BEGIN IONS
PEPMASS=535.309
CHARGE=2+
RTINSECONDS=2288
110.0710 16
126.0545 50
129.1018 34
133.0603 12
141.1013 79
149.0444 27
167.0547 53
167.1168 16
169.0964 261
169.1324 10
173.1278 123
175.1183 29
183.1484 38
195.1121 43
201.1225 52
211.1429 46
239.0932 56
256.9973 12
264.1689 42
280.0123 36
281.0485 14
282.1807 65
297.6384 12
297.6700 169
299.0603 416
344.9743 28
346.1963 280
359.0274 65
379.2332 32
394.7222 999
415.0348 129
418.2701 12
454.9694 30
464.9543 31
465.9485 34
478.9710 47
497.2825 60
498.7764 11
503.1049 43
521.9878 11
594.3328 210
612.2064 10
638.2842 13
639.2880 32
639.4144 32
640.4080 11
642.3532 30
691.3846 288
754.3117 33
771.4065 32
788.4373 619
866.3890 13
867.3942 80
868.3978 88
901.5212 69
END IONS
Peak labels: 175.1183 y1+ +R, 497.2825 y4+ +PQP, 594.3328 y5+ +P, 297.6700 y5++, 691.3846 y6+ +P, 346.1963 y6++, 788.4373 y7+ +P, 394.7222 y7++, 901.5212 y8+ +I, 169.0964 b2+ +AP, 282.1807 b3+ +I, 379.2332 b4+ +P, 771.4065 y7-NH3+, 264.1689 b3-H2O+, 141.1013 a2+, 167.1168 int(PP-CO), 183.1484 int(PI-CO), 195.1121 int(PP), 211.1429 int(PI)
ID: APIPPPPQPR (0.99)
Modifications: none | Formula: C50H80N14O12 | Matched intensity: 66% | Protein: Zyxin (ZYX, Q15942) | Protein's organism: Homo sapiens | Precursor neutral mass: 1068.603 Da | Order not fixed by the main ion series: A1-P2, P7-P9

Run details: The specimen is from Homo sapiens. The experiment used HCD for fragmentation.